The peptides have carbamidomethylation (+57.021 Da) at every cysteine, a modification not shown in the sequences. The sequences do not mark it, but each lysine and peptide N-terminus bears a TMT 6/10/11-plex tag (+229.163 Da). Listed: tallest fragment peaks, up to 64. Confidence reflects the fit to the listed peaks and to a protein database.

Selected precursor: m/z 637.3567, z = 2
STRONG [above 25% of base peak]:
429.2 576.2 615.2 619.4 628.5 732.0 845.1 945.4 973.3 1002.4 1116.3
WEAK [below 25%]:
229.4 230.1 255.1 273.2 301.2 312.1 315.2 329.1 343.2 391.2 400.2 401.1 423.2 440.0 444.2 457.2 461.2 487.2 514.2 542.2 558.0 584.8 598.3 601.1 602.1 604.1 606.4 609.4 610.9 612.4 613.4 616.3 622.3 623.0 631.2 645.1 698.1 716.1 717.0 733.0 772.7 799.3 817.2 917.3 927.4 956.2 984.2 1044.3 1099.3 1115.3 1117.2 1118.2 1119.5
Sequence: AQLSSTQGPR
Posterior probability: 0.99
PTMs: only the fixed ones
Bond coverage: 9 of 9
Source protein: Ephrin type-A receptor 8 (Epha8, O09127)
Protein's organism: Mus musculus
Residues the ladder does not order: none
Marked peaks:
y2-NH3	255.1
a1	273.2
b1	301.2
y3-NH3	312.1
y3	329.1
y8²⁺	423.2
b2	429.2
y4-NH3	440.0
y4	457.2
y9²⁺	487.2
a3	514.2
b3	542.2
y5	558.0
p-H2O²⁺	628.5
y6	645.1
b5	716.1
b5 M+1	717.0
y7	732.0
y7 M+1	733.0
b6-H2O	799.3
b6	817.2
y8	845.1
b7-H2O	927.4
b7	945.4
y9-NH3	956.2
y9	973.3
b8	1002.4
b9	1099.3

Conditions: Sampled organism(s): Mus musculus. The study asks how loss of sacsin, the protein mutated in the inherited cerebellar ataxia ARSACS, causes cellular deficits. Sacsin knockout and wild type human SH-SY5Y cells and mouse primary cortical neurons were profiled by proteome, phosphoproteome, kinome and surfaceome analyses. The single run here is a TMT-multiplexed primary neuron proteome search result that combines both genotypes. Protein digestion was performed with trypsin. The spectra were recorded with CID fragmentation. Low-resolution MS/MS; allow 0.5 m/z on fragment masses.